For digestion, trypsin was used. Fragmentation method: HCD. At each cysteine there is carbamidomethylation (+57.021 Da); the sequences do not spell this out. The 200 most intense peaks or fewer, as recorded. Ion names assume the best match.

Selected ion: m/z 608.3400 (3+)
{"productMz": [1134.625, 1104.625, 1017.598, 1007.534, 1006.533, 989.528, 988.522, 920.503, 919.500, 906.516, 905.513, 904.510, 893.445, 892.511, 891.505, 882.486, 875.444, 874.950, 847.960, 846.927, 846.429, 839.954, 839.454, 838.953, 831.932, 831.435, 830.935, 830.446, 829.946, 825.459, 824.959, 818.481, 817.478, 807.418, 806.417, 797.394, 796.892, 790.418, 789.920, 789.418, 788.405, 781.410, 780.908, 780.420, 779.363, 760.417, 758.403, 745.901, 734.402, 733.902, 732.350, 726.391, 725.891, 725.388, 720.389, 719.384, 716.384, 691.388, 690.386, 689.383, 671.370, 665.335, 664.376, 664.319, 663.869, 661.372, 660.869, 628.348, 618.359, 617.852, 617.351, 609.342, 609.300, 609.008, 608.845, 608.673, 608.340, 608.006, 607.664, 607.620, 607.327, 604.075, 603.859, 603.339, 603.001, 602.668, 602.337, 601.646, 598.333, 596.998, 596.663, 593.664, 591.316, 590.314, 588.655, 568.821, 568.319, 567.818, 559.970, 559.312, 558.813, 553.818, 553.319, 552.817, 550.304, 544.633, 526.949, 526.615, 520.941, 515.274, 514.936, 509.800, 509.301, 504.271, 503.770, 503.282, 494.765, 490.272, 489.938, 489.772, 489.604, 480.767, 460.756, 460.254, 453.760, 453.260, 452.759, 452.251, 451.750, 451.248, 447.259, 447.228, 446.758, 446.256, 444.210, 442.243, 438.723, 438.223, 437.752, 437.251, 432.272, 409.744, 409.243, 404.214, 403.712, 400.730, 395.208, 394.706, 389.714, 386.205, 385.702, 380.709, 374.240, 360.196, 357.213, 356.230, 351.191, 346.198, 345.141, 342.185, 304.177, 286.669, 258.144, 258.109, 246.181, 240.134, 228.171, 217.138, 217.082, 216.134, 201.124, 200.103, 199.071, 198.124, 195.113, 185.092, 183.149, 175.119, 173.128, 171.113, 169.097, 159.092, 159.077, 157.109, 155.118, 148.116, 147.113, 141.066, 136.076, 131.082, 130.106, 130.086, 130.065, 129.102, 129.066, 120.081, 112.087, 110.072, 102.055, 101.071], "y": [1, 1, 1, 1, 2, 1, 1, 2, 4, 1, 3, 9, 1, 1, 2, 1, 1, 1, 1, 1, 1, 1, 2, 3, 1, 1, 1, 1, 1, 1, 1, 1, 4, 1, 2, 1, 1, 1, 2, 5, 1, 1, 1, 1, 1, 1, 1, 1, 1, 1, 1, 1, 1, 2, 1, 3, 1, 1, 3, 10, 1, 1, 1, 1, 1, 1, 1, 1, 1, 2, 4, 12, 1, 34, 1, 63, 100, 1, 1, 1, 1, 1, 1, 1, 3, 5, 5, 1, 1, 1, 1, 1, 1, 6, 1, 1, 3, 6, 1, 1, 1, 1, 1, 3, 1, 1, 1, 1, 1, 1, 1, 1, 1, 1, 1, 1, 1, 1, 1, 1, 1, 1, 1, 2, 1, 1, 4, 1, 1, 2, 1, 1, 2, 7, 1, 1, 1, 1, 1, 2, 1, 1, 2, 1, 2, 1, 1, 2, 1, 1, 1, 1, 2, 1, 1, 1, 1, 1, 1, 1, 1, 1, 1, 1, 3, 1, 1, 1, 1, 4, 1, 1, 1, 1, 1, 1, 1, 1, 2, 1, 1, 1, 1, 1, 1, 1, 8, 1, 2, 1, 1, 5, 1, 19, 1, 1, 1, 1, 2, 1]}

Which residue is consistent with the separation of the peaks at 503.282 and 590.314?
Delta = 87.032; match: serine (S) (residue mass 87.032).

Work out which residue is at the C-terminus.
Lysine, i.e. K.

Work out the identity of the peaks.
608.340 precursor^3+, 608.673 precursor^3+ 13C, 609.008 precursor^3+ 13C2, 129.102 y1-H2O, 609.342 precursor^3+ 13C3, 689.383 y6, 904.510 y8, 147.113 y1, 590.314 y5, 567.818 b10^2+, 602.337 precursor-H2O^3+, 602.668 precursor-H2O^3+ 13C, 789.418 b14^2+, 130.086 y1-NH3, 216.134 internal SK, 452.759 y8^2+, 617.351 b11^2+, 919.500 b8, 817.478 y7, 838.953 b15^2+, 603.001 precursor-H2O^3+ 13C2, 552.817 y10^2+, 905.513 y8 13C, 690.386 y6 13C, 719.384 b6, 246.181 y2, 568.319 b10^2+ 13C, 806.417 b7, 789.920 b14^2+ 13C, 403.712 b7^2+, 394.706 b7-H2O^2+, 891.505 a8, 617.852 b11^2+ 13C, 409.243 y7^2+, 460.254 b8^2+, 1006.533 b9, 839.454 b15^2+ 13C, 173.128 internal SI-CO, 725.388 b13^2+, 920.503 b8 13C, 451.248 b8-H2O^2+, 102.055 imm E, 374.240 y3, 503.770 b9^2+, 591.316 y5 13C, 553.319 y10^2+ 13C, 818.481 y7 13C, 101.071 imm Q, 788.405 b7-H2O, 603.339 precursor-H2O^3+ 13C3, 130.106 y1-H2O 13C, 159.077 internal GT, 131.082 internal GT-CO, 453.260 y8^2+ 13C, 444.210 internal VSEQ, 360.196 b6^2+, 691.388 a6, 345.141 internal SEQ, 720.389 b6 13C, 839.954 b15^2+ 13C2, 780.908 b14-NH3^2+, 503.282 y4, 988.522 b9-H2O, 725.891 b13^2+ 13C, 790.418 b14^2+ 13C2, 509.301 y9^2+, 1007.534 b9 13C, 781.410 b14-NH3^2+ 13C, 198.124 internal SK-H2O, 660.869 b12^2+, 409.744 y7^2+ 13C, 217.082 internal ES, 829.946 b15-H2O^2+, 780.420 b14-H2O^2+, 807.418 b7 13C, 357.213 y3-NH3, 395.208 b7-H2O^2+ 13C, 1104.625 y10, 356.230 y3-H2O, 892.511 a8 13C, 716.384 b13-H2O^2+, 201.124 internal SI, 906.516 y8 13C2, 451.750 b8-H2O^2+ 13C, 1017.598 y9, 460.756 b8^2+ 13C, 120.081 imm F, 404.214 b7^2+ 13C, 558.813 b10-H2O^2+, 432.272 b3, 568.821 b10^2+ 13C2, 830.446 b15-H2O^2+ 13C, 494.765 b9-H2O^2+, 304.177 b2, 228.171 y2-H2O, 400.730 y7-NH3^2+, 199.071 internal ES-H2O, 559.312 b10-H2O^2+ 13C, 989.528 b9-H2O 13C, 671.370 y6-H2O, 504.271 b9^2+ 13C, 141.066 internal GT-H2O, 286.669 b5-H2O^2+, 618.359 b11^2+ 13C2, 148.116 y1 13C, 661.372 b12^2+ 13C, 453.760 y8^2+ 13C2, 509.800 y9^2+ 13C, 1134.625 b10, 351.191 b6-H2O^2+, 217.138 internal SK 13C, 553.818 y10^2+ 13C2, 452.251 b8-H2O^2+ 13C2, 258.109 internal EQ, 726.391 b13^2+ 13C2, 112.087 imm R-NH3, 760.417 y14^2+

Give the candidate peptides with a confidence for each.
RFKGTESISKVSEQVK
Posterior probability: 99%
Runners-up: none in contention

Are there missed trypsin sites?
3 missed, following R1, K3 and K10.

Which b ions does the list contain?
b2, b3, b6, b7, b8, b9, b10, b11, b12, b13, b14 and b15.